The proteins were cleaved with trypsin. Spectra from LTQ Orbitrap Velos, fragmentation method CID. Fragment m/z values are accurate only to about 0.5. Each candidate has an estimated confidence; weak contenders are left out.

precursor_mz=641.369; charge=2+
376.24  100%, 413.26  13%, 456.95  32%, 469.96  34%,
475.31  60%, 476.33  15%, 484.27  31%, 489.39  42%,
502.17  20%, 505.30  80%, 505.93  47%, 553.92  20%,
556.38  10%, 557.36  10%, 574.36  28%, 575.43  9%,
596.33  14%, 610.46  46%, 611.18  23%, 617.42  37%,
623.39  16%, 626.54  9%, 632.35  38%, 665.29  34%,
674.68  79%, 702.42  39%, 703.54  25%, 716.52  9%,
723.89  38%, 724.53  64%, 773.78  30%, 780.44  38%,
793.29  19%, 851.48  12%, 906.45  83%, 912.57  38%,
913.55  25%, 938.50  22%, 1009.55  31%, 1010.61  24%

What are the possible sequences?
- [+42.0106]-SLTSAYQLK[+229.1629] - 99%

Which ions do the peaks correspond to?
376.24 -> y1; 413.26 -> b4-18; 469.96 -> y6^2; 484.27 -> b5-18; 489.39 -> y2; 502.17 -> b5; 617.42 -> y3; 632.35 -> precursor-18^2; 665.29 -> b6; 780.44 -> y4; 793.29 -> b7; 851.48 -> y5; 906.45 -> b8; 938.50 -> y6